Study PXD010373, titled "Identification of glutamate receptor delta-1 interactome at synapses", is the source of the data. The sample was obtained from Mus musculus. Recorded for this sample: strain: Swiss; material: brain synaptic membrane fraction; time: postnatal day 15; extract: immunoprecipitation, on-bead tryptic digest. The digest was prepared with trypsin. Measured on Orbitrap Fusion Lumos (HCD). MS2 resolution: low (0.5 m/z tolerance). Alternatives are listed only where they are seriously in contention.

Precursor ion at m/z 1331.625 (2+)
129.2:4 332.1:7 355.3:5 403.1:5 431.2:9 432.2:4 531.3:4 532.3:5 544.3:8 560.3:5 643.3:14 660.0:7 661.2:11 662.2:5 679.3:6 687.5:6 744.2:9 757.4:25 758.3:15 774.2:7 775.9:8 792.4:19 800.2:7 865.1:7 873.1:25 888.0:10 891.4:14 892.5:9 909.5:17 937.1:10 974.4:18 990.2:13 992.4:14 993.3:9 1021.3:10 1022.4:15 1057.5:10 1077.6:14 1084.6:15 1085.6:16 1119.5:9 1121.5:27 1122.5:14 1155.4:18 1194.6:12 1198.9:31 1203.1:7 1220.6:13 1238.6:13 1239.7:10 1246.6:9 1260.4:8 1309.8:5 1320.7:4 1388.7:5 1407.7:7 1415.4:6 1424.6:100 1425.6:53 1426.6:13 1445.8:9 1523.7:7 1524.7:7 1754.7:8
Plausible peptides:
1. TFTVTEMVTEVPGDAPTEPEKPEAS - 0.90
PTMs: none
Chemical formula: C115H180N26O44S
Share of listed intensity explained: 62%
Cleavages seen: 10 of 24
Organism: Streptococcus sp.
Order taken from the database: T1-T5, M7-V8, T9-E10, P12-D14, P16-E18, P19-E20, P22-S25
Matched peaks:
| m/z | ion |
|---|---|
| 403.1 | y4 |
| 531.3 | y5 |
| 757.4 | y7 |
| 1084.6 | y10 |
| 1155.4 | y11 |
| 1424.6 | y14 |
| 1523.7 | y15 |
| 1057.5 | y20(2+) |
| 679.3 | b6 |
| 909.5 | b8 |
| 1238.6 | b11 |
| 643.3 | y6-NH3 |
| 1309.8 | y13-H2O |
| 1407.7 | y14-NH3 |
| 1198.9 | y23-H2O(2+) |
| 332.1 | b3-H2O |
| 431.2 | b4-H2O |
| 532.3 | b5-H2O |
| 661.2 | b6-H2O |
| 792.4 | b7-H2O |
| 891.4 | b8-H2O |
| 1121.5 | b10-H2O |
| 1220.6 | b11-H2O |
| 992.4 | b9-H2O or y19(2+) |
| 662.2 | b6-H2O M+1 |
| 758.3 | y7 M+1 |
| 892.5 | b8-H2O M+1 |
| 1122.5 | b10-H2O M+1 |
| 1239.7 | b11 M+1 |
| 1425.6 | y14 M+1 |
| 1524.7 | y15 M+1 |